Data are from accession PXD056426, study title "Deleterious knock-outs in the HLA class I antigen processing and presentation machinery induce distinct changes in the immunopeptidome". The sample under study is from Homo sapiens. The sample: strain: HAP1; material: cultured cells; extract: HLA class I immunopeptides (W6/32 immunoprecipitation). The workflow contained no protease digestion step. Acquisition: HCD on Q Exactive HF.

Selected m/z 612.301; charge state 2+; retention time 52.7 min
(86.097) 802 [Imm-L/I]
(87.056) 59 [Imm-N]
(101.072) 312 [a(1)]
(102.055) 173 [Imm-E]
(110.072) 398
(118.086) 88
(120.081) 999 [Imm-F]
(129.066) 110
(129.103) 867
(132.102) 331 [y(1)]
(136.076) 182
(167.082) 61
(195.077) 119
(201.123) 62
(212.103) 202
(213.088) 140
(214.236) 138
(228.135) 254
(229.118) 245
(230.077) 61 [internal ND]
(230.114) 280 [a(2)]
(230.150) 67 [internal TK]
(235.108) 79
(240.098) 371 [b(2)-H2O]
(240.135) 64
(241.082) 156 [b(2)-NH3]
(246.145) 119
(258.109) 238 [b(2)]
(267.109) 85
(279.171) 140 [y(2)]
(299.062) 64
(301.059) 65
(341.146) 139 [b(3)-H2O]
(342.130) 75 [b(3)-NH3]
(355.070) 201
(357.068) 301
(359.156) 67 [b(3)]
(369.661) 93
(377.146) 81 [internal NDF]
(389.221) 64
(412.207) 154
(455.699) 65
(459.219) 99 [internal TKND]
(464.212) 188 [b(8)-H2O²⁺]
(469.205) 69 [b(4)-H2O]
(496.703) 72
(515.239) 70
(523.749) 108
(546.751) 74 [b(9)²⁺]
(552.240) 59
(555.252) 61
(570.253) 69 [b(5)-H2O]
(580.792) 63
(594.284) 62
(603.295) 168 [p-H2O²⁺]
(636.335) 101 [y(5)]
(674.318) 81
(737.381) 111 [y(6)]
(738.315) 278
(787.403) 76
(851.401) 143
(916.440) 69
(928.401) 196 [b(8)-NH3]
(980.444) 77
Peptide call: QETQTKNDFL - very high, 99%
PTMs: none; Calculated mass: 1222.5830 Da; Explained intensity: 50%; Bonds covered: 6 of 9; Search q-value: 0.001; Protein: Kinesin-like protein KIF15 (KIF15, Q9NS87); Protein positions: 787-796; Protein's organism: Homo sapiens; Order not shown by the fragments: Q1-E2, K6-D8